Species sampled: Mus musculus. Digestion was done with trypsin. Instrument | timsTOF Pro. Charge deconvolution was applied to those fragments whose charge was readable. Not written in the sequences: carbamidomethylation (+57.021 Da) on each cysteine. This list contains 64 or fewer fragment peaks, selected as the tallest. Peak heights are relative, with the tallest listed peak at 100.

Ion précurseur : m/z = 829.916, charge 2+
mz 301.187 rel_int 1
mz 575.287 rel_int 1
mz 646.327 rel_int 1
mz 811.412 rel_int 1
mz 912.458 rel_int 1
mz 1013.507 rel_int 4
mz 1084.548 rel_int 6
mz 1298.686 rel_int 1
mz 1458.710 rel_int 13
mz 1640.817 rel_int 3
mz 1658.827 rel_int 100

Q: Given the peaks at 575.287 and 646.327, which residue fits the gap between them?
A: Peak-to-peak difference 71.040; matches alanine (A), residue mass 71.037.

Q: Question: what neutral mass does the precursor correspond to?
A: 1657.817 Da, where the mass equals 2 times (m/z − 1.00728).

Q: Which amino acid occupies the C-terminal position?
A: That is lysine (K).

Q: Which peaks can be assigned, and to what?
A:
  301.187 y3
  811.412 y7
  912.458 y8
  1013.507 y9
  1084.548 y10
  1298.686 y11
  1458.710 y12
  575.287 b4
  646.327 b5
  1658.827 parent

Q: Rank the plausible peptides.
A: TVCK(+86.04)ATTHEIMGPK
Probability correct: 0.90

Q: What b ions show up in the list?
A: b4 and b5.

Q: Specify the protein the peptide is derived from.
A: Phosphatidylinositol-binding clathrin assembly protein (Picalm, Q7M6Y3), residues 25 to 38.

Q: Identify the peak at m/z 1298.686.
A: m/z 1298.686 is y11: the last 11 residues (KATTHEIMGPK), charge 1+.

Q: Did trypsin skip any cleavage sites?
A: None present.